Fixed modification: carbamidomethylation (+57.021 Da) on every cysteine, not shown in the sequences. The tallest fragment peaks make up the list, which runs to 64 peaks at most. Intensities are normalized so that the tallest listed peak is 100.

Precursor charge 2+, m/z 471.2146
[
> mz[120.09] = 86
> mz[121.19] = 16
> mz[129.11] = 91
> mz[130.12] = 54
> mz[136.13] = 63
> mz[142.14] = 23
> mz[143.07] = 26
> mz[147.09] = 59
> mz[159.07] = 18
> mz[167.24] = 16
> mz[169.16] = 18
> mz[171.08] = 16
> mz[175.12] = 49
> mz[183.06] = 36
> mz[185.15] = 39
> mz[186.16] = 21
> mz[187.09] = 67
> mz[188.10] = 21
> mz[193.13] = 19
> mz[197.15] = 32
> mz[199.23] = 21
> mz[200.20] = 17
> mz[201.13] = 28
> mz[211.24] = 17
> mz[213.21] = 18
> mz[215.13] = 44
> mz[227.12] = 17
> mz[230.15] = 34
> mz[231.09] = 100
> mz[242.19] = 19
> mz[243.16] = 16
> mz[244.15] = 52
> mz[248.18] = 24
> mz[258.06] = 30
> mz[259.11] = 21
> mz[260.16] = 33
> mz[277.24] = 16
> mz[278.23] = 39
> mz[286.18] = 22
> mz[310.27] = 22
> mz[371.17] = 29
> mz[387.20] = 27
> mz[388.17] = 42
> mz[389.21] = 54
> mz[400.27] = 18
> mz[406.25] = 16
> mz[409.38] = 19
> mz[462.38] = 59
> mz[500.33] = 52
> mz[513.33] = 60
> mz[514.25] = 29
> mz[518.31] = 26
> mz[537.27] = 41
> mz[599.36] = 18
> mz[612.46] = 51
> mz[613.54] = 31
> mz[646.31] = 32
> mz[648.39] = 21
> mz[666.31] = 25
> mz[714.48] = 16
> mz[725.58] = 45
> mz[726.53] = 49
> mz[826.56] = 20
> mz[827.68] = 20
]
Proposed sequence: QFEMQMK
Confidence in the match: 99%
PTMs: none; Chemical formula: C40H64N10O12S2; Calculated monoisotopic mass: 940.4147 Da; Bond coverage: 5 of 6; Precursor neutral mass: 940.415 Da
Marked peaks:
[
> mz[120.09] = 86 [imm(F)]
> mz[121.19] = 16 [?]
> mz[129.11] = 91 [y(1)-H2O]
> mz[130.12] = 54 [?]
> mz[136.13] = 63 [?]
> mz[142.14] = 23 [?]
> mz[143.07] = 26 [?]
> mz[147.09] = 59 [y(1)]
> mz[159.07] = 18 [?]
> mz[167.24] = 16 [?]
> mz[169.16] = 18 [?]
> mz[171.08] = 16 [?]
> mz[175.12] = 49 [?]
> mz[183.06] = 36 [?]
> mz[185.15] = 39 [?]
> mz[186.16] = 21 [?]
> mz[187.09] = 67 [?]
> mz[188.10] = 21 [?]
> mz[193.13] = 19 [?]
> mz[197.15] = 32 [?]
> mz[199.23] = 21 [?]
> mz[200.20] = 17 [?]
> mz[201.13] = 28 [?]
> mz[211.24] = 17 [?]
> mz[213.21] = 18 [?]
> mz[215.13] = 44 [?]
> mz[227.12] = 17 [?]
> mz[230.15] = 34 [?]
> mz[231.09] = 100 [?]
> mz[242.19] = 19 [?]
> mz[243.16] = 16 [?]
> mz[244.15] = 52 [?]
> mz[248.18] = 24 [a(2)]
> mz[258.06] = 30 [b(2)-H2O]
> mz[259.11] = 21 [?]
> mz[260.16] = 33 [y(2)-H2O]
> mz[277.24] = 16 [?]
> mz[278.23] = 39 [y(2)]
> mz[286.18] = 22 [?]
> mz[310.27] = 22 [?]
> mz[371.17] = 29 [?]
> mz[387.20] = 27 [b(3)-H2O]
> mz[388.17] = 42 [y(3)-H2O or b(3)-NH3]
> mz[389.21] = 54 [?]
> mz[400.27] = 18 [?]
> mz[406.25] = 16 [y(3)]
> mz[409.38] = 19 [?]
> mz[462.38] = 59 [prec-H2O^2]
> mz[500.33] = 52 [?]
> mz[513.33] = 60 [?]
> mz[514.25] = 29 [?]
> mz[518.31] = 26 [b(4)-H2O]
> mz[537.27] = 41 [y(4)]
> mz[599.36] = 18 [?]
> mz[612.46] = 51 [?]
> mz[613.54] = 31 [?]
> mz[646.31] = 32 [?]
> mz[648.39] = 21 [?]
> mz[666.31] = 25 [y(5)]
> mz[714.48] = 16 [?]
> mz[725.58] = 45 [?]
> mz[726.53] = 49 [?]
> mz[826.56] = 20 [?]
> mz[827.68] = 20 [?]
]

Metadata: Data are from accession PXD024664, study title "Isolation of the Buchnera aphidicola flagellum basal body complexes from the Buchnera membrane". Taxon: Buchnera aphidicola str. APS (Acyrthosiphon pisum). Experimental condition: strain: APS (symbiont of Acyrthosiphon pisum); material: Buchnera cells isolated from pea aphids; host: Acyrthosiphon pisum line LSR1, 4th instar. Digestion protease: trypsin. MS used: Orbitrap Fusion. MS2 resolution: low (0.5 m/z tolerance).